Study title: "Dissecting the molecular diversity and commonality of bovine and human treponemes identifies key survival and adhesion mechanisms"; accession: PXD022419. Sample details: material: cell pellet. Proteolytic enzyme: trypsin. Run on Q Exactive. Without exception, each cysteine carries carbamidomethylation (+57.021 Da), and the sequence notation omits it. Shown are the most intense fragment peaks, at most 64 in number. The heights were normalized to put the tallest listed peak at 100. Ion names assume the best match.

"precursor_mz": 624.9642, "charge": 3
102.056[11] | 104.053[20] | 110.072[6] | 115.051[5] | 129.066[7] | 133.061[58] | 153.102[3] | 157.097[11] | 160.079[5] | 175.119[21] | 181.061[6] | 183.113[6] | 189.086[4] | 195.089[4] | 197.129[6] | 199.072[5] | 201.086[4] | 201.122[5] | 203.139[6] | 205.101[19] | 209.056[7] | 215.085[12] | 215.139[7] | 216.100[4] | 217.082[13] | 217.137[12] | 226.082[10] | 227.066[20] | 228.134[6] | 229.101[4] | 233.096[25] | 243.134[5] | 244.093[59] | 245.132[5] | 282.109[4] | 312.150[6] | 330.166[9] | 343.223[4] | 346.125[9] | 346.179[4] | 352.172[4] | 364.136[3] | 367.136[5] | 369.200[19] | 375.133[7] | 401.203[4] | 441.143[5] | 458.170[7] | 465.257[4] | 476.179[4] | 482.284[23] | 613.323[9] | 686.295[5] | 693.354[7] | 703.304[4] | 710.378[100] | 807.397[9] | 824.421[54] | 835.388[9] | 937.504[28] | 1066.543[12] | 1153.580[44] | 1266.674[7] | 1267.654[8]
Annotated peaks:
| m/z | ion |
|---|---|
| 175.12 | y1+ |
| 369.20 | y3+ |
| 482.28 | y4+ |
| 613.32 | y5+ |
| 710.38 | y6+ |
| 824.42 | y7+ |
| 937.50 | y8+ |
| 1066.54 | y9+ |
| 1153.58 | y10+ |
| 1266.67 | y11+ |
| 244.09 | b2+ |
| 375.13 | b3+ |
| 476.18 | b4+ |
| 352.17 | y3-NH3+ |
| 465.26 | y4-NH3+ |
| 693.35 | y6-NH3+ |
| 807.40 | y7-NH3+ |
| 226.08 | b2-H2O+ |
| 227.07 | b2-NH3+ |
| 458.17 | b4-H2O+ |
| 216.10 | a2+ |
| 183.11 | int(LS-H2O) |
| 189.09 | int(SE-CO) |
| 195.09 | int(GH) |
| 199.07 | int(SE-H2O) |
| 201.12 | int(LS) |
| 205.10 | int(MT-CO) |
| 215.09 | int(MT-H2O) |
| 215.14 | int(EI-CO) |
| 217.08 | int(SE) |
| 217.14 | int(ML-CO) |
| 228.13 | int(IN) |
| 229.10 | int(PM) |
| 233.10 | int(MT) |
| 243.13 | int(EI) |
| 245.13 | int(ML) |
| 330.17 | int(LSE) |
| 346.13 | int(MTM-H2O) |
| 346.18 | int(TML) |
| 364.14 | int(MTM) |
| 102.06 | imm. E |
| 104.05 | imm. M |
| 110.07 | imm. H |
Assignment: DQMTMLSEINPMLGHR (99%)
Chemical formula: C77H129N23O25S3 | Precursor mass error: +0.8 ppm | Explained intensity: 79% | Bonds covered: 13 of 15 | Precursor neutral mass: 1871.871 Da | Residues the ladder does not order: D1-Q2, G14-H15